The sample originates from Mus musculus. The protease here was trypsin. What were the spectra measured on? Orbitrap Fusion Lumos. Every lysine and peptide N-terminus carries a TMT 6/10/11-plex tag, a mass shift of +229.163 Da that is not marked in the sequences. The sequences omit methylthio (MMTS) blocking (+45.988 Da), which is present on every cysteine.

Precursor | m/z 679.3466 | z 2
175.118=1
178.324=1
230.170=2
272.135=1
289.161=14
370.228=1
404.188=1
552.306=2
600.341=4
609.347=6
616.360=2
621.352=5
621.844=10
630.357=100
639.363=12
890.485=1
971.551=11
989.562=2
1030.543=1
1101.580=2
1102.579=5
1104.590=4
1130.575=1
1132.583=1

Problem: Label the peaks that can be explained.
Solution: 175.12 = y1 | 289.16 = y2 | 404.19 = y3 | 890.49 = y5 | 272.14 = y2-NH3 | 370.23 = b2-H3PO4 | 971.55 = b5-H3PO4 | 630.36 = precursor-H3PO4²⁺ | 230.17 = intact tag

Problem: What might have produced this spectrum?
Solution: {"AS[+79.9663]KEDNR": 0.99}

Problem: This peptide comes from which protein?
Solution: LRP chaperone MESD (Mesd, Q9ERE7), residues 210 to 216.

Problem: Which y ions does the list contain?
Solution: y1, y2, y3 and y5.